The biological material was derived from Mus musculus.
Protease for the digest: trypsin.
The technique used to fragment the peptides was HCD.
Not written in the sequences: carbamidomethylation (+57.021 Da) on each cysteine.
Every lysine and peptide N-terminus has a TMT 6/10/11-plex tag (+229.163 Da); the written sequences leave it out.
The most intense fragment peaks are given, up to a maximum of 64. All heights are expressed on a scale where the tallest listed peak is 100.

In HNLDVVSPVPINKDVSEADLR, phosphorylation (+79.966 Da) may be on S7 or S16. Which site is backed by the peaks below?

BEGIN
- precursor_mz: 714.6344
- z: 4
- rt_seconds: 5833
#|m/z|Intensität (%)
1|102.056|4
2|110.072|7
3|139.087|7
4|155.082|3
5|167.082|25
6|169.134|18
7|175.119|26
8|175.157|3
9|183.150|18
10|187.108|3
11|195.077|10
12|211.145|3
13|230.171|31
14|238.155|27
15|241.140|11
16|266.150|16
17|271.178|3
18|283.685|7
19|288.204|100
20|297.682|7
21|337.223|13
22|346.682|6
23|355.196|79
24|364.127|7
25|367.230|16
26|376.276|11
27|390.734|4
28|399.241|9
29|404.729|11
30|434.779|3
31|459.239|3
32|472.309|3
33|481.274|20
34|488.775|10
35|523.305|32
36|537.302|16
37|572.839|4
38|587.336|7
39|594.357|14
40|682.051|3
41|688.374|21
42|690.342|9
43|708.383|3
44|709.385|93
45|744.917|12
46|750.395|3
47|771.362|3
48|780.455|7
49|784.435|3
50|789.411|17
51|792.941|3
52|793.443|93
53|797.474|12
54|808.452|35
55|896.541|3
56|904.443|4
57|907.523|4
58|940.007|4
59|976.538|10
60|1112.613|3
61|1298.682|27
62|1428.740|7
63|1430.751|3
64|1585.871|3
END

The modification sits at S7, so the peptide is HNLDVVS[Phospho]PVPINKDVSEADLR. Evidence: y10(2+) at 688.374, y7 at 789.411 and y12(2+) at 793.443. Fits S7. Does not fit S16.

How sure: confident, 99%
Peak assignments: immonium E at 102.06 | immonium H at 110.07 | y1 at 175.12 | internal-PI-28 at 183.15 | internal-VS at 187.11 | internal-PI at 211.15 | tag ion at 230.17 | b2(2+) at 241.14 | y2-17 at 271.18 | y2 at 288.20 | b3(2+) at 297.68 | b4-17(2+) at 346.68 | b4(2+) at 355.20 | internal-VS[Phospho]P at 364.13 | b1 at 367.23 | b5(2+) at 404.73 | internal-NK at 472.31 | b2 at 481.27 | b7-98(2+) at 488.78 | b8-98(2+) at 537.30 | internal-NKD at 587.34 | b3 at 594.36 | y10(2+) at 688.37 | y6 at 690.34 | b4 at 709.39 | y11(2+) at 744.92 | a5 at 780.46 | y12-18(2+) at 784.44 | y7 at 789.41 | y12(2+) at 793.44 | internal-PINKD at 797.47 | b5 at 808.45 | internal-PINKDV at 896.54 | y8 at 904.44 | b6 at 907.52 | b13(2+) at 976.54 | y12 at 1585.87